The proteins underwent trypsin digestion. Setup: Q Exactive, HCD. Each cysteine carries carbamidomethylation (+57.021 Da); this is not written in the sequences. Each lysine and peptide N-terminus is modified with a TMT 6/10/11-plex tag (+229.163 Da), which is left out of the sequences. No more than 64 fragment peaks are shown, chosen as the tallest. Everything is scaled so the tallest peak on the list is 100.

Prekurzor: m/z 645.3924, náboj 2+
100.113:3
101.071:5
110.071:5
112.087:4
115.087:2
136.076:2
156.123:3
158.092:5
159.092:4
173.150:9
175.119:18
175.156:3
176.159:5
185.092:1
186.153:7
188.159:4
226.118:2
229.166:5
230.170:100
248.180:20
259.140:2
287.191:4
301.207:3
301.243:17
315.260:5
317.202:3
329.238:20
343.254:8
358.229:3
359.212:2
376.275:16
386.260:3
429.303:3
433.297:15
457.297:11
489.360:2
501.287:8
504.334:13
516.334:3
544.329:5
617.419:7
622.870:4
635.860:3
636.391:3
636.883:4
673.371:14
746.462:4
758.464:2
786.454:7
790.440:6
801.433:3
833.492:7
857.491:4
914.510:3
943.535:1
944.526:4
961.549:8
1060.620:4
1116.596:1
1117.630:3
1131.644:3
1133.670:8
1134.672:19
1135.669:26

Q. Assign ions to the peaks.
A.
* 101.071 = immonium Q
* 230.170 = intact tag
* 301.243 = a1
* 329.238 = b1
* 376.275 = y1
* 429.303 = a2
* 433.297 = y2
* 457.297 = b2
* 504.334 = y3
* 516.334 = a3
* 544.329 = b3
* 617.419 = y4
* 636.391 = parent-H2O²⁺
* 636.883 = parent-NH3²⁺
* 673.371 = b4
* 746.462 = y5
* 758.464 = a5
* 786.454 = b5
* 833.492 = y6
* 857.491 = b6
* 914.510 = b7
* 943.535 = y7-H2O
* 944.526 = y7-NH3
* 961.549 = y7

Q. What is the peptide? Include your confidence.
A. VQSEIAGK
Chance of being right: 0.99
Other possibilities: nothing close

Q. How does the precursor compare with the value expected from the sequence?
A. Since the calculated m/z is 645.3951, the error works out to -4.2 ppm.

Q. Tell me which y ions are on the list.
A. y1, y2, y3, y4, y5, y6 and y7.

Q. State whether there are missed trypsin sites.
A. No.

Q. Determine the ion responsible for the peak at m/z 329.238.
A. m/z 329.238 represents b1, namely the first residue (V), charge 1+.